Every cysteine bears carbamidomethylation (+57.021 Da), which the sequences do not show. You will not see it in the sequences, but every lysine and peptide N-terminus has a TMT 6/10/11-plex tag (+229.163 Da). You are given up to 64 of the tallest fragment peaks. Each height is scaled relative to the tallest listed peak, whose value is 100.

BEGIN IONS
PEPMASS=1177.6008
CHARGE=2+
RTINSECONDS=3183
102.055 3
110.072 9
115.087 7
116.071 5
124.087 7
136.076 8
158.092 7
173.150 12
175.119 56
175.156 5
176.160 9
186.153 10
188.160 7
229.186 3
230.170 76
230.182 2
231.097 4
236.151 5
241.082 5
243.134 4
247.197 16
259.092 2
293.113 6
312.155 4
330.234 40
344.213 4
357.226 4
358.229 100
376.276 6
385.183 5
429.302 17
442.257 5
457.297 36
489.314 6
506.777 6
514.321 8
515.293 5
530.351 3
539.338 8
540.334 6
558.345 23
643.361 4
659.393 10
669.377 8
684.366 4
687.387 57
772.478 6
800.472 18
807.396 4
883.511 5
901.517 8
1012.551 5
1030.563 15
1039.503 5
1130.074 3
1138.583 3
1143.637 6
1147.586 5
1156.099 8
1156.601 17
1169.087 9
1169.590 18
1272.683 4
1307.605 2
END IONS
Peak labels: y(1) +R 175.119; b(1) +Q 358.229; b(2) +V 457.297; b(3) +T 558.345; b(4) +E 687.387; b(5) +I 800.472; b(6) +T 901.517; b(7) +E 1030.563; b(8) +I 1143.637; b(9) +E 1272.683; y(1)-NH3 158.092; y(4)-NH3 515.293; y(6)-NH3 807.396; y(10)-NH3 1307.605; b(3)-H2O 540.334; b(4)-H2O 669.377; b(6)-H2O 883.511; b(7)-H2O 1012.551; a(1) 330.234; a(2) 429.302; a(3) 530.351; a(4) 659.393; a(5) 772.478; parent-NH3++ 1169.087; internal TE 231.097; internal EE-H2O 241.082; internal EI 243.134; internal EE 259.092; internal EY 293.113; imm. E 102.055; imm. Y 136.076; intact tag 230.170; parent-NH3++ 13C 1169.590
Leading candidate: QVTEITEIEEEYEISR(+0.98)R
Chance of being right: 55%
Measured neutral mass: 2353.187 Da

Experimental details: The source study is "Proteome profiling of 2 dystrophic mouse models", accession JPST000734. Derived from Mus musculus. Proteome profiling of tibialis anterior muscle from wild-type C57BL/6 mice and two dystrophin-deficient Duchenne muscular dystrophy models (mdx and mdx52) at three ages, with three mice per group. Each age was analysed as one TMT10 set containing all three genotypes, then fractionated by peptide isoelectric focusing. Sample conditions: strain: C57BL/6 background; material: tibialis anterior muscle; health: mixed: healthy and Duchenne muscular dystrophy models; time: 80 weeks of age; multiplexed genotypes: wild type, mdx, mdx52 (3 mice each); fraction: IEF fraction 15. The sample was digested using trypsin. The peptide ions were fragmented by HCD; the mass spectrometer was Q Exactive.